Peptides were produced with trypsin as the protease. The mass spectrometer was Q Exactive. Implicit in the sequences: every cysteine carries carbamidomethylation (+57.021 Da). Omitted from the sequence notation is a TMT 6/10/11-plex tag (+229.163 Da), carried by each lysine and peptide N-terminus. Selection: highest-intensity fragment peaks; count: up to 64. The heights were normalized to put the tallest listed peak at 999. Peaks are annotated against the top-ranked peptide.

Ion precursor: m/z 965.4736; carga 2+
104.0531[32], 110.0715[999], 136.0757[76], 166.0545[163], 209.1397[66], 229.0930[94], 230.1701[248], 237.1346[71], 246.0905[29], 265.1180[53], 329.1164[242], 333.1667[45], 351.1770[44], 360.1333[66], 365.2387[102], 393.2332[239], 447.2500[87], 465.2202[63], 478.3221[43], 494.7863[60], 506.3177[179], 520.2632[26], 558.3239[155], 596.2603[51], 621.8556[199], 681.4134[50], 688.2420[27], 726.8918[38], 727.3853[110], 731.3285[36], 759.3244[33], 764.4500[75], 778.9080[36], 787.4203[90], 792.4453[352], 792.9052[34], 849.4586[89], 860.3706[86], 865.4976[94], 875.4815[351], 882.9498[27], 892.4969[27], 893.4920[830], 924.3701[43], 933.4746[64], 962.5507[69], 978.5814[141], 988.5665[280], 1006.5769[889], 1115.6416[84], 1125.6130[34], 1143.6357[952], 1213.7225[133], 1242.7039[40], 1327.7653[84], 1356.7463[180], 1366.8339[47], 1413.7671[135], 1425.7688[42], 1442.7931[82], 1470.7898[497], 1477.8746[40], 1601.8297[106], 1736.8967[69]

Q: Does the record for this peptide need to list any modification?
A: Yes, the peptide is modified: oxidation on M15.

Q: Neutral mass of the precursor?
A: (m/z − 1.00728) × 2 = 1928.933 Da.

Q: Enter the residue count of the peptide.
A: It has 15 residues.

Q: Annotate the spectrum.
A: y1 (166.0545), y2 (329.1164), y6 (688.2420), y8 (924.3701), b1 (393.2332), b2 (506.3177), b5 (792.4453), b6 (893.4920), b7 (1006.5769), b8 (1143.6357), b9 (1242.7039), b9++ (621.8556), b10 (1356.7463), b11 (1413.7671), b12 (1470.7898), b13 (1601.8297), b14++ (882.9498), y2-CH4SO (265.1180), y8-CH4SO (860.3706), b6-H2O (875.4815), b7-H2O (988.5665), b12-H2O++ (726.8918), b12-NH3++ (727.3853), b13-NH3++ (792.9052), a1 (365.2387), a2 (478.3221), a5 (764.4500), a6 (865.4976), a7 (978.5814), a8 (1115.6416), a12 (1442.7931), prec-CH4SO++ (933.4746), HV-CO internal (209.1397), NGG internal (229.0930), HV internal (237.1346), GGM internal (246.0905), HVN internal (351.1770), NGGM internal (360.1333), imm(M) (104.0531), imm(H) (110.0715), imm(Y) (136.0757), tag ion (230.1701)

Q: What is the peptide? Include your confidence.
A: YITGQTIHVNGGMYM[+15.9949] [firm, 99%]